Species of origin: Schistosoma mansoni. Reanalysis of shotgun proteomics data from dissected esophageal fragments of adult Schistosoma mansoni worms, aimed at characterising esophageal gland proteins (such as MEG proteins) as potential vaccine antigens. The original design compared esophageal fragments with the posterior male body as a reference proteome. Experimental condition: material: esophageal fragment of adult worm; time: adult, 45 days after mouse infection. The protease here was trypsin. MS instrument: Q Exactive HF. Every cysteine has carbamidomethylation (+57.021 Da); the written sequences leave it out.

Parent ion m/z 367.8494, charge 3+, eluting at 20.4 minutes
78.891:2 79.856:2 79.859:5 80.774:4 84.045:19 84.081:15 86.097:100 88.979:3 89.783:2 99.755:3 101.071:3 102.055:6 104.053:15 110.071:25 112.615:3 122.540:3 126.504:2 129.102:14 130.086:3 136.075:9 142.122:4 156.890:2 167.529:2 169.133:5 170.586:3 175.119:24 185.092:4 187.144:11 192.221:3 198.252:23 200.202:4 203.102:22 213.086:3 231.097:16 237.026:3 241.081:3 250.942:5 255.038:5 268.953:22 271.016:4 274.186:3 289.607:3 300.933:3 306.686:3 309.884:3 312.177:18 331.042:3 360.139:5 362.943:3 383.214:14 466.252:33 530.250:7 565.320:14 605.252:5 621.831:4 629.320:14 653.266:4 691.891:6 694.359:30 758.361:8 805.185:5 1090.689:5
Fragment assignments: y1 (175.119) | y2 (312.177) | y3 (383.214) | y4 (530.250) | y5 (629.320) | y6 (758.361) | y4-CH4SO (466.252) | y5-CH4SO (565.320) | y6-CH4SO (694.359) | a2 (187.144) | internal TEE (360.139) | imm. E-H2O (84.045) | imm. L/I (86.097) | imm. E (102.055) | imm. M (104.053) | imm. H (110.071)
Plausible peptides:
* LTEEVM[Oxidation]AHR (99%)
Modified residues: oxidation on M6
Precursor mass error: -1.9 ppm
Matched intensity: 57%
Observed mass: 1100.526 Da